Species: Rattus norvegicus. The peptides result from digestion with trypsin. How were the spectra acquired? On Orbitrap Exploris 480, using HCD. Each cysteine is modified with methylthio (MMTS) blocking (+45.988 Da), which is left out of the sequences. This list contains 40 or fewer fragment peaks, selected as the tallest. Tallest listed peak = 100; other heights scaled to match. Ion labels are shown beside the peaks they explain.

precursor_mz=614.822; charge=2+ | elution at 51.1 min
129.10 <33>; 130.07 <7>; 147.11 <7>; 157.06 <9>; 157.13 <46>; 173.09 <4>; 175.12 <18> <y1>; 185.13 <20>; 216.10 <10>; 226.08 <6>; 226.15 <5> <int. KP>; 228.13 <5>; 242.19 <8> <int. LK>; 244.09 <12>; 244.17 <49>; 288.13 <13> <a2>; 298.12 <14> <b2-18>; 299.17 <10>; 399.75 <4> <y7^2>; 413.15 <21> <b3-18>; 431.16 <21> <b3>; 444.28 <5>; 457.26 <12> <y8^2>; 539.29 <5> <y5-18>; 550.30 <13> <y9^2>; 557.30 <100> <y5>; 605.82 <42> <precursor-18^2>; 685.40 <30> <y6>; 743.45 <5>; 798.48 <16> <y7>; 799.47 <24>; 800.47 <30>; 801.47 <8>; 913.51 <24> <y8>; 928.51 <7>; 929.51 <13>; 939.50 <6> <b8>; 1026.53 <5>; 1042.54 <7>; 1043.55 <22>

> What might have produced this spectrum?
EWDLKPVADR (near certain)
Further peaks fit a co-eluting peptide: ALNEGGLQSIPK/2 at m/z 613.84, with y1 147.11, b2 185.13, y2 244.17, b3 299.17, y4 444.28, y8 799.47, y9 928.51